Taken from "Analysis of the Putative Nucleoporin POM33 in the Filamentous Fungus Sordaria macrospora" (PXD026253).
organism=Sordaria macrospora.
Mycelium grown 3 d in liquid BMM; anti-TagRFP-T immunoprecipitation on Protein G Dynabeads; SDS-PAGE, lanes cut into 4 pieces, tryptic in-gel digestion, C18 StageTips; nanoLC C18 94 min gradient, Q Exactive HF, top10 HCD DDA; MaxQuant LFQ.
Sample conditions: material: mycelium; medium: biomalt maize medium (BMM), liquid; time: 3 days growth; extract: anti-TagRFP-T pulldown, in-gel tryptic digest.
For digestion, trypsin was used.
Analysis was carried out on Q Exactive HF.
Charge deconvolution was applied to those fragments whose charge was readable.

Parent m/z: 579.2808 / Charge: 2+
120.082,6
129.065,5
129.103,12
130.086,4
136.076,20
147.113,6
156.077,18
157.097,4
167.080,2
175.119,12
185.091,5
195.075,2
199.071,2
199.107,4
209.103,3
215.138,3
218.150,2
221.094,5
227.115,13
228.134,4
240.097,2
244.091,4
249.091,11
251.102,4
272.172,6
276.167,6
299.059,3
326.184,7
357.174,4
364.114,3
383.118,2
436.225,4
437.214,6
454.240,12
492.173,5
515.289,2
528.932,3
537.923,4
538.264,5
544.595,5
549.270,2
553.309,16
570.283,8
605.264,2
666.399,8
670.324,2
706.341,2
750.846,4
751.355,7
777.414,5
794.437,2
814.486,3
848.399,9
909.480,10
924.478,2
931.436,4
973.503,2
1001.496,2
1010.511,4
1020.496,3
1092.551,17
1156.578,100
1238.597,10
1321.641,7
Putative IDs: {"M[Oxidation]TDQLVQVAH": 0.99}
Monoisotopic mass: 1156.5547 Da
Error: -6.6 ppm
Cleavages seen: 9 of 9
Protein: Uncharacterized protein (SMACR_05372, A0A8S8ZPP8)
Fragment assignments: 156.077 -> y1 | 227.115 -> y2 | 326.184 -> y3 | 454.240 -> y4 | 553.309 -> y5 | 666.399 -> y6 | 794.437 -> y7 | 909.480 -> y8 | 1010.511 -> y9 | 249.091 -> b2 | 364.114 -> b3 | 492.173 -> b4 | 605.264 -> b5 | 209.103 -> y2-H2O | 437.214 -> y4-NH3 | 777.414 -> y7-NH3 | 185.091 -> b2-CH4SO | 221.094 -> a2 | 570.283 -> prec-H2O^2